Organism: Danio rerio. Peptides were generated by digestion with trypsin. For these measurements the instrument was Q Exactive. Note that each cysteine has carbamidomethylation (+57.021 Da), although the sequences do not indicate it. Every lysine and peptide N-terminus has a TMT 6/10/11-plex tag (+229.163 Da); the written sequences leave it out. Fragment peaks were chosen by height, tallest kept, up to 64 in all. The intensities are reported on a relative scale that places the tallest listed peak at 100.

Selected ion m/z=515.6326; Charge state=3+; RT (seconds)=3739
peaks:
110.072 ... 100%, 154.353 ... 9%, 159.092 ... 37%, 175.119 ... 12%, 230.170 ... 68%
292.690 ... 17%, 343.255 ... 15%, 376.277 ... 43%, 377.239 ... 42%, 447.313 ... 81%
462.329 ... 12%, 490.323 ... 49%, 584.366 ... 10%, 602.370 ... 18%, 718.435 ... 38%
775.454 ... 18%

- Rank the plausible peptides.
  FIIDGWHAK (confidence 90%)

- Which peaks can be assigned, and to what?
  110.07 → immonium H
159.09 → immonium W
230.17 → cleaved tag
292.69 → y3^2
376.28 → y1
377.24 → b1
447.31 → y2
462.33 → a2
490.32 → b2
718.44 → b4
775.45 → b5

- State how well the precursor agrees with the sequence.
  Since the calculated m/z is 515.6378, the error works out to -10.2 ppm.

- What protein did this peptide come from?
  Hydroxyacyl-coenzyme A dehydrogenase, mitochondrial (hadh, Q6DI22), residues 267 to 275.

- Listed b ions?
  b1, b2, b4 and b5.